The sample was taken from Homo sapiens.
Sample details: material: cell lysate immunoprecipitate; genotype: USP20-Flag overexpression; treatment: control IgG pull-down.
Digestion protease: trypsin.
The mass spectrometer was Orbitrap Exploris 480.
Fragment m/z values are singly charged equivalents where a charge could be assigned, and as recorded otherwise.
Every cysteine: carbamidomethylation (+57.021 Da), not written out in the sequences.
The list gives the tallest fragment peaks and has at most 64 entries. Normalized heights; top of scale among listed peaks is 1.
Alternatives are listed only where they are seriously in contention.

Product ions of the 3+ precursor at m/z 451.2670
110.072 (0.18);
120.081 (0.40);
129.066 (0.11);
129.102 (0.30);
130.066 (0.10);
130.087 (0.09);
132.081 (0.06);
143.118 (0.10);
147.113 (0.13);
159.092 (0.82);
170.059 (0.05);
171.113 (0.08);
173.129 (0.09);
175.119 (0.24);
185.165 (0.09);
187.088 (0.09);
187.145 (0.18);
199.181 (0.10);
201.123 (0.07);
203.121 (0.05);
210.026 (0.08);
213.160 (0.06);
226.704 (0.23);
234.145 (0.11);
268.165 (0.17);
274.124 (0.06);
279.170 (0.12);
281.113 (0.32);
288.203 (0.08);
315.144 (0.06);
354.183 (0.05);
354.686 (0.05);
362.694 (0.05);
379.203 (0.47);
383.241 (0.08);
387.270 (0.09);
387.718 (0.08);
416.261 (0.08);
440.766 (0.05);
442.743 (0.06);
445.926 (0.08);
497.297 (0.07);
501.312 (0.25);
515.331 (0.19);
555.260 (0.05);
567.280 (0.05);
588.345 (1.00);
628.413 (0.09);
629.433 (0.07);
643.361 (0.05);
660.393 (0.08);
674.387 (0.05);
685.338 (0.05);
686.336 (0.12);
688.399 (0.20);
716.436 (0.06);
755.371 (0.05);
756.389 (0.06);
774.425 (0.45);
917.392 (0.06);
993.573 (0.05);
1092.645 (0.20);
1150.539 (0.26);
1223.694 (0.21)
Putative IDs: {"KMVLDHLVIQR": "confident"}
Mods: none; Formula: C60H106N18O15S; Precursor mass error: -1.0 ppm; Matched intensity: 15%; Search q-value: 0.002
Fragment assignments: {"immonium H": 110.072, "y1": 175.119, "b6-NH3 2+": 354.183, "b6 2+": 362.694, "y6 2+": 383.241, "y3": 416.261, "y8 2+": 497.297, "y4": 515.331, "y5": 628.413, "y9": 1092.645, "y10": 1223.694}